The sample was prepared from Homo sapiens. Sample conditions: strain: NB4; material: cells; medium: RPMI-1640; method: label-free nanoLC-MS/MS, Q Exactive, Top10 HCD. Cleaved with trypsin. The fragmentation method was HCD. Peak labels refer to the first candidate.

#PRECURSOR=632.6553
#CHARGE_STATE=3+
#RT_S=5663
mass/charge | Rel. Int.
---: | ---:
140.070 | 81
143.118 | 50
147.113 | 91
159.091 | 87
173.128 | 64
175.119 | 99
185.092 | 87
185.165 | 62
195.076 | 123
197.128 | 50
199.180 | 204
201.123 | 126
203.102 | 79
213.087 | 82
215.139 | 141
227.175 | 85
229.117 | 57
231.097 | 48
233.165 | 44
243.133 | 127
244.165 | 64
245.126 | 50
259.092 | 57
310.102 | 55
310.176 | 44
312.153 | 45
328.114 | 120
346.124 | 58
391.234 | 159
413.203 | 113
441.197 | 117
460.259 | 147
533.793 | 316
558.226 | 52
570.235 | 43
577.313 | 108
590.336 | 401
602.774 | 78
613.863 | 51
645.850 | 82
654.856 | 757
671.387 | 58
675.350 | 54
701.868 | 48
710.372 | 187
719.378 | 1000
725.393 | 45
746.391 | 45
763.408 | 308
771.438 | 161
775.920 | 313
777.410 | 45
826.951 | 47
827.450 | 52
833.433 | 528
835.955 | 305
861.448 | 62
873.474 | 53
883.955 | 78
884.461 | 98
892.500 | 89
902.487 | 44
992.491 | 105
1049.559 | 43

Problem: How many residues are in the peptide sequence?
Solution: 16 residues.

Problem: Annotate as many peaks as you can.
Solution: 175.119: y1, 763.408: y7, 460.259: y8++, 533.793: y9++, 590.336: y10++, 654.856: y11++, 719.378: y12++, 775.920: y13++, 833.433: y14++, 883.955: y15++, 231.097: b2, 346.124: b3, 245.126: y2-NH3, 902.487: y8-NH3, 1049.559: y9-NH3, 645.850: y11-H2O++, 710.372: y12-H2O++, 213.087: b2-H2O, 328.114: b3-H2O, 441.197: b4-H2O, 570.235: b5-H2O, 203.102: a2, 173.128: SI-CO internal, 201.123: SI internal, 215.139: LQ[Deamidated]-CO internal, 229.117: DL internal, 243.133: LQ[Deamidated] internal, 259.092: Q[Deamidated]E internal, 884.461: y15++ isotope

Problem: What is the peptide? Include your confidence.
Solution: ETDLQ[Deamidated]ELFRPFGSISR, 99%

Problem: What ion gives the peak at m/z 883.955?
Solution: The signal at m/z 883.955 is annotated y15++: the last 15 residues (TDLQELFRPFGSISR), charge 2+.

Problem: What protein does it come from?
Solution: Eukaryotic translation initiation factor 3 subunit G (EIF3G, O75821), residues 252 to 267.

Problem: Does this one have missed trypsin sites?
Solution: None present.